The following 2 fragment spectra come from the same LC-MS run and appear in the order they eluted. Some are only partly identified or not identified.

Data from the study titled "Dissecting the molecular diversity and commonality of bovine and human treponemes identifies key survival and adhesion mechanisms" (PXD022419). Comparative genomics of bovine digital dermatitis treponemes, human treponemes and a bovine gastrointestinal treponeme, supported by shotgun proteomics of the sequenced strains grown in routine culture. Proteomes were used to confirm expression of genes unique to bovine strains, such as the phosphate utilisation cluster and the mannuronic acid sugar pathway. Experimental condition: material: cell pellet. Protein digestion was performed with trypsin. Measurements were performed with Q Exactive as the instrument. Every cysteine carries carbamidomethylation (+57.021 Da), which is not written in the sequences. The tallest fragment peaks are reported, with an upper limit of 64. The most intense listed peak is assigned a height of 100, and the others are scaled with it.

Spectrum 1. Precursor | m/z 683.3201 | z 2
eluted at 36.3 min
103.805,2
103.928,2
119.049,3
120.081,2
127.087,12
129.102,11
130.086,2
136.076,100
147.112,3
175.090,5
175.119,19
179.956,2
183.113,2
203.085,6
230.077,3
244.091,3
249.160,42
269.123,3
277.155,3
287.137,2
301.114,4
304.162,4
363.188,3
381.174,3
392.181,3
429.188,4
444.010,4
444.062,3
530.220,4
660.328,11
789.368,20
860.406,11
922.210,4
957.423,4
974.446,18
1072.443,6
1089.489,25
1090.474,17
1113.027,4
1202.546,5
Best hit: YLDNAQ(deam)LNEER (near certain)
Modified residues: deamidation on Q6
Formula: C57H88N16O23
Mass error: +3.5 ppm
Cleavages seen: 8 of 10
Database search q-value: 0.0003
Peak assignments:
175.119	y1
304.162	y2
660.328	y5
789.368	y6
860.406	y7
974.446	y8
1089.489	y9
1202.546	y10
277.155	b2
392.181	b3
287.137	y2-NH3
530.220	y4-NH3
957.423	y8-NH3
1072.443	y9-NH3
249.160	a2
230.077	DN internal
244.091	NE internal
301.114	DNA internal
136.076	immonium Y

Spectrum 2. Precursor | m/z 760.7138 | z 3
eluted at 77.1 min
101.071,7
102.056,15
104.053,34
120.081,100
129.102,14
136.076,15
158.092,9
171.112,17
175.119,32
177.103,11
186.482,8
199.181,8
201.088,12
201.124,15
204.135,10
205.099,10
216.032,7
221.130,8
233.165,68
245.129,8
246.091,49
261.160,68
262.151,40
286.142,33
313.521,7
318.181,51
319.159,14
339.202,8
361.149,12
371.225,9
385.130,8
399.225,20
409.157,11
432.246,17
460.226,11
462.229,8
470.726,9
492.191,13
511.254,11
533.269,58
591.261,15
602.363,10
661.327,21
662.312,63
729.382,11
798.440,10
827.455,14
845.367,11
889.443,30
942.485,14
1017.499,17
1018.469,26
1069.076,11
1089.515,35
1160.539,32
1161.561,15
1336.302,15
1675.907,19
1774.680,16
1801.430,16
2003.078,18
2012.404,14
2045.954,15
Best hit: MNYTVIGLDIAAEN(deam)LQAAESR (toss-up) / MNYTVIGLDIAAENLQ(deam)AAESR (toss-up)
Localization is not certain.
Peak assignments for the leading candidate:
175.119	y1
262.151	y2
462.229	y4
533.269	y5
661.327	y6
889.443	y8
1018.469	y9
1089.515	y10
1160.539	y11
246.091	b2
409.157	b3
158.092	y1-NH3
245.129	y2-NH3
492.191	b4-H2O
591.261	b5-H2O
286.142	GLD internal
399.225	IGLD internal
101.071	immonium Q
102.056	immonium E
104.053	immonium M
136.076	immonium Y